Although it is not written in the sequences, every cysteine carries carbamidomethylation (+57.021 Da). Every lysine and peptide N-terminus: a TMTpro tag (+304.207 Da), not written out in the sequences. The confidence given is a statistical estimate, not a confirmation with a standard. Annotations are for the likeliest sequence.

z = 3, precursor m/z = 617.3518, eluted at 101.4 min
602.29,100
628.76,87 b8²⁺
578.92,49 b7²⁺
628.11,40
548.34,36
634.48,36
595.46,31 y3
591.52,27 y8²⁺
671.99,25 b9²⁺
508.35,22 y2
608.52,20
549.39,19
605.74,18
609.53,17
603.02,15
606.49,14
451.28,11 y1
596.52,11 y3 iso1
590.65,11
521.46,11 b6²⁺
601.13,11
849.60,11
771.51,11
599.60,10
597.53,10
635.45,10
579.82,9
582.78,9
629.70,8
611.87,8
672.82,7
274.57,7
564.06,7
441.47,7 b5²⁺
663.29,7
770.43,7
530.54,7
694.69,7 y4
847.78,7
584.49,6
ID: HLNVLCDVSGK
How sure: 99%
Other candidates: n/a
Formula: C68[13C]14H138N18[15N]4O23S
Precursor error: -2.2 ppm
Explained intensity: 38%
Bonds covered: 7 of 10
Precursor neutral mass: 1849.034 Da

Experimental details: The sample was prepared from Homo sapiens. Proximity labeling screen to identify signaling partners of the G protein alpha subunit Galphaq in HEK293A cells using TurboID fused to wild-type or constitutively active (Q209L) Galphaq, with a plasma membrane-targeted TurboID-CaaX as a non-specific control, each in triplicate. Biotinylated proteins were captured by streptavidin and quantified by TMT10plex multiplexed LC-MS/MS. Sample conditions: strain: HEK293A; material: cells; extract: streptavidin pulldown of biotinylated proteins; multiplexed conditions: Galphaq(Q209L)-TurboID, Galphaq(wild type)-TurboID, TurboID-CaaX control. The digesting enzyme was trypsin. These are CID spectra acquired on Orbitrap Fusion. MS2 resolution: low (0.5 m/z tolerance).